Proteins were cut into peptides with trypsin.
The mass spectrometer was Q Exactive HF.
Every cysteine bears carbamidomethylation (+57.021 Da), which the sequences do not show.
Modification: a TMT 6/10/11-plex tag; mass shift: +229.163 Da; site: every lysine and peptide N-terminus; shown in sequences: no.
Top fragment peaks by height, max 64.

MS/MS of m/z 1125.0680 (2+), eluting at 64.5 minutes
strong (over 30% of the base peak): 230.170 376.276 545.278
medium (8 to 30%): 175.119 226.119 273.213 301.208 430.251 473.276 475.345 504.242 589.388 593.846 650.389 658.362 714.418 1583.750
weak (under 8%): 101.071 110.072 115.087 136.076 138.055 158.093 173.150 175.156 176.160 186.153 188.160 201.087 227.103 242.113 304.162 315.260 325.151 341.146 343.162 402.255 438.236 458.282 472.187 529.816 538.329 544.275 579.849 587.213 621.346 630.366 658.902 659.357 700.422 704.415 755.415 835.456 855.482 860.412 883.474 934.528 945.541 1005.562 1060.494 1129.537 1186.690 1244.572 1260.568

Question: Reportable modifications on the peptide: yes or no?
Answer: Modifications to report: none.

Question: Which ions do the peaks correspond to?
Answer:
101.071 imm Q
226.119 internal-PQ
230.170 cleaved tag
273.213 a1+
301.208 b1+
376.276 y1+
402.255 a2+
430.251 b2+
472.187 internal-PQMD
475.345 y2+
545.278 b3+
587.213 internal-PQMDD
589.388 y3+
630.366 a4+
658.362 b4+
704.415 y4+
755.415 b5+
835.456 y5+
855.482 a6+
883.474 b6+
934.528 y6+
1005.562 y7+
1129.537 b8+
1244.572 b9+

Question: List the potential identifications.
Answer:
1. AEDLPQMDDAVMDNVK (confident)

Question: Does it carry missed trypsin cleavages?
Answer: No.

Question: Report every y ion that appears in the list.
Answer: y1, y2, y3, y4, y5, y6 and y7.

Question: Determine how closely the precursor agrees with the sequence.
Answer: Taking 1125.0633 as the calculated m/z, the error equals +4.1 ppm.

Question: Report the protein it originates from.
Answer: Dysferlin (Dysf, Q9ESD7), residues 390 to 405.